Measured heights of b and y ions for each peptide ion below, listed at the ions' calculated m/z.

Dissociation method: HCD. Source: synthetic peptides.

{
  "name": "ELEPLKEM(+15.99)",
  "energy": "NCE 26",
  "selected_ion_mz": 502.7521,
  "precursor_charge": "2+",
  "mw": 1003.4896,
  "ions": [[166.053, 3, "y1"], [243.134, 19, "b2"], [295.096, 6, "y2"], [317.167, 48, "y5^2+"], [372.177, 6, "b3"], [423.191, 13, "y3"], [536.275, 7, "y4"], [633.328, 100, "y5"], [762.370, 19, "y6"]]
}

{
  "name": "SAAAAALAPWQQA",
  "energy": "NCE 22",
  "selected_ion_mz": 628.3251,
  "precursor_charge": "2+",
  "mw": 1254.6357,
  "ions": [[159.076, 4, "b2"], [218.114, 23, "y2"], [230.114, 12, "b3"], [301.151, 14, "b4"], [346.172, 5, "y3"], [372.188, 20, "b5"], [443.225, 26, "b6"], [556.309, 55, "b7"], [627.346, 53, "b8"], [629.304, 100, "y5"], [700.341, 66, "y6"], [813.425, 15, "y7"], [884.462, 12, "y8"], [955.500, 6, "y9"], [1026.537, 9, "y10"], [1038.537, 9, "b11"]]
}

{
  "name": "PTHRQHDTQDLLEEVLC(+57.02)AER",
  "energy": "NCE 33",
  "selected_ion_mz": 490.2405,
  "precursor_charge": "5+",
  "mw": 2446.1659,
  "ions": [[175.119, 20, "y1"], [199.108, 1, "b2"], [268.118, 5, "y4^2+"], [304.162, 7, "y2"], [324.660, 5, "y5^2+"], [325.158, 1, "b8^3+"], [375.199, 33, "y3"], [379.196, 1, "b6^2+"], [406.187, 7, "b10^3+"], [436.710, 7, "b7^2+"], [487.234, 6, "b8^2+"], [492.268, 3, "b4"], [535.229, 77, "y4"], [551.263, 9, "b9^2+"], [608.776, 100, "b10^2+"], [620.326, 3, "b5"], [648.313, 35, "y5"], [665.318, 58, "b11^2+"], [721.860, 22, "b12^2+"], [747.382, 8, "y6"], [757.385, 5, "b6"], [786.382, 25, "b13^2+"], [850.903, 16, "b14^2+"], [872.412, 6, "b7"], [876.424, 8, "y7"], [1005.467, 3, "y8"]]
}

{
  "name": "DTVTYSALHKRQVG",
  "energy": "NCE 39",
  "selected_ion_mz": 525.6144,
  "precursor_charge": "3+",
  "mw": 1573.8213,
  "ions": [[217.082, 62, "b2"], [294.185, 2, "y5^2+"], [303.166, 2, "y3"], [316.150, 3, "b3"], [362.714, 42, "y6^2+"], [417.198, 3, "b4"], [419.256, 17, "y7^2+"], [454.775, 19, "y8^2+"], [459.267, 47, "y4"], [498.291, 67, "y9^2+"], [579.823, 62, "y10^2+"], [587.362, 71, "y5"], [630.346, 93, "y11^2+"], [679.881, 24, "y12^2+"], [724.421, 100, "y6"], [837.505, 38, "y7"], [908.542, 28, "y8"], [995.574, 65, "y9"], [1158.638, 15, "y10"], [1259.686, 3, "y11"]]
}

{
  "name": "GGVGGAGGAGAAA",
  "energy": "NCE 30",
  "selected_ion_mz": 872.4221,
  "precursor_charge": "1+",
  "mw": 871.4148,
  "ions": [[161.092, 14, "y2"], [214.119, 4, "b3"], [232.129, 6, "y3"], [271.140, 36, "b4"], [289.151, 21, "y4"], [328.162, 73, "b5"], [360.188, 19, "y5"], [399.199, 68, "b6"], [417.209, 38, "y6"], [456.220, 68, "b7"], [474.231, 79, "y7"], [513.242, 87, "b8"], [545.268, 26, "y8"], [584.279, 100, "b9"], [602.289, 67, "y9"], [641.300, 52, "b10"], [712.337, 100, "b11"], [758.379, 13, "y11"], [783.374, 76, "b12"]]
}

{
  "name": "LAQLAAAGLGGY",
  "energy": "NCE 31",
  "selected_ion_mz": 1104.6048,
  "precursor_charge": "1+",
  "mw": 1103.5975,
  "ions": [[182.081, 6, "y1"], [185.128, 17, "b2"], [239.103, 5, "y2"], [296.124, 11, "y3"], [313.187, 100, "b3"], [409.208, 5, "y4"], [426.271, 28, "b4"], [466.230, 7, "y5"], [497.308, 47, "b5"], [537.267, 13, "y6"], [568.345, 42, "b6"], [608.304, 13, "y7"], [639.382, 16, "b7"], [696.404, 38, "b8"], [792.425, 2, "y9"], [809.488, 6, "b9"], [866.509, 3, "b10"], [923.531, 1, "b11"]]
}

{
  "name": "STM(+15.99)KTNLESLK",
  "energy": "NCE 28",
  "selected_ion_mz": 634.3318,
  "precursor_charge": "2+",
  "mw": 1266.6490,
  "ions": [[147.113, 37, "y1"], [189.087, 15, "b2"], [260.197, 15, "y2"], [336.122, 8, "b3"], [347.229, 35, "y3"], [461.221, 2, "b8^2+"], [464.217, 6, "b4"], [466.774, 8, "y8^2+"], [476.271, 16, "y4"], [504.737, 5, "b9^2+"], [540.292, 84, "y9^2+"], [565.265, 7, "b5"], [589.356, 10, "y5"], [590.816, 26, "y10^2+"], [679.308, 6, "b6"], [703.398, 28, "y6"], [792.392, 7, "b7"], [804.446, 100, "y7"], [921.435, 9, "b8"], [932.541, 59, "y8"], [1008.467, 10, "b9"], [1079.577, 18, "y9"], [1121.551, 8, "b10"]]
}

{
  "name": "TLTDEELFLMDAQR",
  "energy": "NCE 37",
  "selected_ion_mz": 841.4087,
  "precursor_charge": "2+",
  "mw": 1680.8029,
  "ions": [[175.119, 34, "y1"], [215.139, 56, "b2"], [303.178, 8, "y2"], [316.187, 6, "b3"], [374.215, 100, "y3"], [431.214, 6, "b4"], [489.242, 31, "y4"], [497.263, 1, "y8^2+"], [560.256, 5, "b5"], [620.282, 46, "y5"], [689.299, 4, "b6"], [733.366, 59, "y6"], [802.383, 2, "b7"], [880.435, 84, "y7"], [993.519, 52, "y8"], [1122.561, 27, "y9"], [1251.604, 19, "y10"], [1366.631, 18, "y11"], [1467.678, 22, "y12"]]
}

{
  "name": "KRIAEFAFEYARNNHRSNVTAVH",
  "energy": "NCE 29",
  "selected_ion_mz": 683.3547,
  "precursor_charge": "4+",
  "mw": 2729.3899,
  "ions": [[156.077, 100, "y1"], [255.145, 7, "y2"], [285.203, 1, "b2"], [326.182, 1, "y3"], [546.945, 3, "y14^3+"], [598.367, 1, "b5"], [768.730, 1, "b19^3+"], [802.412, 11, "b20^3+"], [816.072, 1, "y21^3+"], [826.091, 43, "b21^3+"], [859.114, 56, "b22^3+"], [1092.584, 1, "b9"]]
}

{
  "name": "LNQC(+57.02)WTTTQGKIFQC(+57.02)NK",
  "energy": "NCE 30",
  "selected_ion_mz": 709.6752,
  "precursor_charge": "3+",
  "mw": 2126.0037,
  "ions": [[147.113, 17, "y1"], [228.134, 63, "b2"], [261.156, 22, "y2"], [356.193, 33, "b3"], [421.186, 46, "y3"], [469.250, 5, "y7^2+"], [497.761, 14, "y8^2+"], [516.224, 9, "b4"], [549.245, 30, "y4"], [561.790, 13, "y9^2+"], [612.314, 34, "y10^2+"], [662.838, 56, "y11^2+"], [696.313, 78, "y5"], [713.361, 100, "y12^2+"], [806.401, 85, "y13^2+"], [809.397, 46, "y6"], [886.416, 86, "y14^2+"], [933.935, 4, "b15^2+"], [937.492, 13, "y7"], [950.446, 35, "y15^2+"], [990.956, 9, "b16^2+"], [994.514, 56, "y8"], [1007.467, 22, "y16^2+"], [1122.572, 14, "y9"], [1223.620, 26, "y10"], [1324.668, 19, "y11"], [1425.715, 17, "y12"]]
}

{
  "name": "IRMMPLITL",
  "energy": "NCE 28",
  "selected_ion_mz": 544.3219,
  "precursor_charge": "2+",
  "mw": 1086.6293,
  "ions": [[132.102, 11, "y1"], [233.150, 72, "y2"], [266.640, 1, "b4^2+"], [315.167, 7, "b5^2+"], [346.234, 2, "y3"], [371.709, 4, "b6^2+"], [428.251, 4, "b7^2+"], [478.775, 19, "b8^2+"], [532.273, 13, "b4"], [556.370, 2, "y5"], [629.326, 1, "b5"], [742.410, 65, "b6"], [855.494, 100, "b7"], [956.542, 13, "b8"]]
}

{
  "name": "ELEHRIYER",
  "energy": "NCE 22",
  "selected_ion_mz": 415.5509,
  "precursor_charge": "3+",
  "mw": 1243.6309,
  "ions": [[175.119, 5, "y1"], [243.134, 7, "b2"], [304.162, 3, "y2"], [368.709, 31, "y5^2+"], [437.238, 69, "y6^2+"], [467.225, 10, "y3"], [501.759, 100, "y7^2+"], [535.767, 4, "b8^2+"], [558.301, 17, "y8^2+"], [580.309, 6, "y4"]]
}